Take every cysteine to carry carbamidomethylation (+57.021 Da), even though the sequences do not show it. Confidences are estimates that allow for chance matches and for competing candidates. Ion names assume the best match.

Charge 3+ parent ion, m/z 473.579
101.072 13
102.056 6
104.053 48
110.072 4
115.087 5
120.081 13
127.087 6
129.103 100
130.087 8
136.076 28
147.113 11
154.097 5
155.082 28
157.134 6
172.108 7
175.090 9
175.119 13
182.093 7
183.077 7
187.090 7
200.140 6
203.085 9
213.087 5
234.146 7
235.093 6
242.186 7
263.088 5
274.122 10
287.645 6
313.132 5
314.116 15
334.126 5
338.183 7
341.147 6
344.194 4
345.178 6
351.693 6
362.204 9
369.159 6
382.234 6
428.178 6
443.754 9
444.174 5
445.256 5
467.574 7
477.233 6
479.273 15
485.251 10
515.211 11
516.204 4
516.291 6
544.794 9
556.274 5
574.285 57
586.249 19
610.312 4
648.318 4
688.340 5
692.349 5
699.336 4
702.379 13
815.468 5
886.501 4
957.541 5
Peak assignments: y1 +K (147.11), y2 +S (234.15), y3 +Q (362.20), y4 +D (477.23), y5 +P (574.29), y5 2+ (287.65), y6 +K (702.38), y6 2+ (351.69), y7 +L (815.47), y8 +A (886.50), y8 2+ (443.75), y9 +A (957.54), y9 2+ (479.27), y10 2+ +M (544.79), y11 2+ +M (610.31), y1-H2O (129.10), y1-NH3 (130.09), y3-H2O (344.19), y3-NH3 (345.18), y5-H2O (556.27), b2-H2O (182.09), b2-NH3 (183.08), b3-H2O (313.13), b3-NH3 (314.12), b4-H2O (444.17), b5-H2O (515.21), b6-H2O (586.25), b7-H2O (699.34), a1 (101.07), a2 (172.11), prec-H2O 3+ (467.57), int AM-CO (175.09), int AM (203.09), int PD (213.09), int MM-CO (235.09), int LK (242.19), int MM (263.09), int MAA (274.12), int AMM (334.13), int PDQ (341.15), int PDQS (428.18), imm. M (104.05)
Sequences that fit:
1. QAMMAALKPDQSK (confident, 99%)
PTMs: none
Monoisotopic mass: 1417.7058 Da
Share of listed intensity explained: 73%
Protein match: TnT (TpnT, A0A7D5FZP1)
Observed mass: 1417.715 Da
Order taken from the database: Q1-A2

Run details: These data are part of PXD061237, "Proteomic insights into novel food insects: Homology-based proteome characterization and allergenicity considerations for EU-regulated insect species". Six edible insect species were profiled by nanoflow LC-MS/MS to build homology-based protein databases and detect allergens. The design compares species rather than treatments. Conditions of this sample: material: dried whole insect powder. The proteins underwent trypsin digestion. Data were collected on Q Exactive HF.